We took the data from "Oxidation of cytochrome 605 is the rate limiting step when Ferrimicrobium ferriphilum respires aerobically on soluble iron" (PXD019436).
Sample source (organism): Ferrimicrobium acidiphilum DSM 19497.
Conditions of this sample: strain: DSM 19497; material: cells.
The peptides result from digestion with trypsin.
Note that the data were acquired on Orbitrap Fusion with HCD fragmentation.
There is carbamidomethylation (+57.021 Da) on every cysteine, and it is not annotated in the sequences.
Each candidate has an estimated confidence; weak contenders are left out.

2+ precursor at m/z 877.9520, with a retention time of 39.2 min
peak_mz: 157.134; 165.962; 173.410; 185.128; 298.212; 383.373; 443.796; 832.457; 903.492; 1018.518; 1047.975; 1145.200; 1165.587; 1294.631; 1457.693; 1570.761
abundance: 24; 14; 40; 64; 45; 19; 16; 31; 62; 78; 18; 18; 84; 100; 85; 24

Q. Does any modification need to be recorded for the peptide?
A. Yes, the following: deamidation on N7.

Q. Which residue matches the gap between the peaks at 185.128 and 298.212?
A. The gap comes to 113.084. The residue that fits is leucine or isoleucine (L/I), residue mass 113.084.

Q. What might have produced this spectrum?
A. AILYEFN[Deamidated]ADNLTLTR [high]

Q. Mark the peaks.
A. 832.46 = y7, 903.49 = y8, 1018.52 = y9, 1165.59 = y10, 1294.63 = y11, 1457.69 = y12, 1570.76 = y13, 185.13 = b2, 298.21 = b3, 157.13 = a2

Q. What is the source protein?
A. Uncharacterized protein (FEAC_22360, A0A0D8FUV7), residues 166 to 180.

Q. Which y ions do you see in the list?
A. y7, y8, y9, y10, y11, y12 and y13.

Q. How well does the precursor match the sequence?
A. The calculated m/z comes out at 877.9516, for an error of +0.4 ppm.

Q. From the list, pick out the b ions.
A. b2 and b3.